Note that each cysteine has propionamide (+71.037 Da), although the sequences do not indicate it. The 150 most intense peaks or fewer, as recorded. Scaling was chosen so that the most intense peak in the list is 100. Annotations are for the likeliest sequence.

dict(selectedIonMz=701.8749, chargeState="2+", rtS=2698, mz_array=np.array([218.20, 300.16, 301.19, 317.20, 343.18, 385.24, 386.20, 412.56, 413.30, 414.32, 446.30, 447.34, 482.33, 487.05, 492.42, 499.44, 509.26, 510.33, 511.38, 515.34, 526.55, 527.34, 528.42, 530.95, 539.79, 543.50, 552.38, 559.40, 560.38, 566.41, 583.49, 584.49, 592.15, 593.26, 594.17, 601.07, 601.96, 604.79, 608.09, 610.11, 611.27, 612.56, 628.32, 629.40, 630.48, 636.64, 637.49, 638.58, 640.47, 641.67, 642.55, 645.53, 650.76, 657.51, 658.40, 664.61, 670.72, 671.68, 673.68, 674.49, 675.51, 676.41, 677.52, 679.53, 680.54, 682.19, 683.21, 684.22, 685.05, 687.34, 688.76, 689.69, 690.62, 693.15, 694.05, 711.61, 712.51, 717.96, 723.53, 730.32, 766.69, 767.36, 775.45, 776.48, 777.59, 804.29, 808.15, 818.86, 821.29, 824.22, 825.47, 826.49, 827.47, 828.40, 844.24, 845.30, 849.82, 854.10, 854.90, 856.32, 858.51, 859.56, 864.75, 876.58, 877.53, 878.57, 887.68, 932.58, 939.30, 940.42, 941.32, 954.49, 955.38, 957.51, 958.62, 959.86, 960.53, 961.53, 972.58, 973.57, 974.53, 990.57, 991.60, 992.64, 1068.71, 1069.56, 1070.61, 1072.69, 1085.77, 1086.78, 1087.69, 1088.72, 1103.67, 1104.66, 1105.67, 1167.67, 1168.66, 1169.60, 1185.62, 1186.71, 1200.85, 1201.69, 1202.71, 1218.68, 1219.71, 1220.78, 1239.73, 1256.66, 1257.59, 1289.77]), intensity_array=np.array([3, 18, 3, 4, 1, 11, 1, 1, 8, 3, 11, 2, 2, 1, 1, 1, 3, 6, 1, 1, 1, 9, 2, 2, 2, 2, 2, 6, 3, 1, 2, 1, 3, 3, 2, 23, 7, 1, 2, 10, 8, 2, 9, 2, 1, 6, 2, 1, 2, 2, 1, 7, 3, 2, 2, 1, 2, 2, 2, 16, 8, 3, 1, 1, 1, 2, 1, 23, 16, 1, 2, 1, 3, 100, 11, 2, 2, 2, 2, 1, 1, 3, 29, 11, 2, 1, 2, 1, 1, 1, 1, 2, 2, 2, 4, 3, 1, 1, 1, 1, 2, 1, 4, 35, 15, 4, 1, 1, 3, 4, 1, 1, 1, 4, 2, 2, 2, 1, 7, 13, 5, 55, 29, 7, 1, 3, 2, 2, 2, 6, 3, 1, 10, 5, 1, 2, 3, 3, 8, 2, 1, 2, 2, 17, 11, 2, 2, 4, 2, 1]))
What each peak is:
ion	m/z
y(2)+ +AK	218.20
y(3)+ +V	317.20
y(4)+ +E	446.30
y(5)+ +L	559.40
y(6)+ +D	674.49
y(7)+ +T	775.45
y(8)+ +T	876.58
y(9)+ +N	990.57
y(10)+ +L	1103.67
y(10)++	552.38
y(11)+ +D	1218.68
y(11)++	610.11
b(3)+ +LAD	300.16
b(4)+ +L	413.30
b(5)+ +N	527.34
b(6)+ +T	628.32
b(9)+ +TDL	957.51
b(11)+ +EV	1185.62
b(12)+ +A	1256.66
y(8)-H2O+	858.51
y(9)-H2O+	972.58
y(9)-NH3+	973.57
y(11)-NH3+	1201.69
y(11)-H2O++	601.07
b(5)-H2O+	509.26
b(5)-NH3+	510.33
b(8)-NH3+	827.47
b(9)-NH3+	940.42
b(10)-NH3+	1069.56
b(11)-H2O+	1167.67
b(11)-NH3+	1168.66
b(12)-NH3+	1239.73
a(4)+	385.24
prec-H2O++	693.15
b(4)+ iso1	414.32
y(4)+ iso1	447.34
b(5)-NH3+ iso1	511.38
b(5)+ iso1	528.42
y(5)+ iso1	560.38
b(6)+ iso1	629.40
y(6)+ iso1	675.51
y(7)+ iso1	776.48
b(8)-NH3+ iso1	828.40
y(8)-H2O+ iso1	859.56
y(8)+ iso1	877.53
b(9)-NH3+ iso1	941.32
b(9)+ iso1	958.62
y(9)-NH3+ iso1	974.53
y(9)+ iso1	991.60
b(10)-NH3+ iso1	1070.61
y(10)+ iso1	1104.66
b(11)-NH3+ iso1	1169.60
b(11)+ iso1	1186.71
y(11)-NH3+ iso1	1202.71
y(11)+ iso1	1219.71
b(12)+ iso1	1257.59
Matches:
  LADLNTTDLEVAK (0.99)
Mods: none
Elemental formula: C60H103N15O23
Calculated monoisotopic mass: 1401.7351 Da
Precursor mass error: +0.1 ppm
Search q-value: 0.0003
Order not fixed by the main ion series: L1-A2

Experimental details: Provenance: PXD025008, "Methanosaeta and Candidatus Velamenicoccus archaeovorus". Sample conditions: run type: fraction series; organism: Methanosaeta and Candidatus Velamenicoccus archaeovorus (enrichment culture); material: cells; medium: methanogenic medium with limonene as carbon source; fraction: gel slice 10. Peptides were produced with trypsin as the protease. Precursors were fragmented using CID; instrument: LTQ Orbitrap Velos. Fragment masses are of low resolution, good to about 0.5 m/z.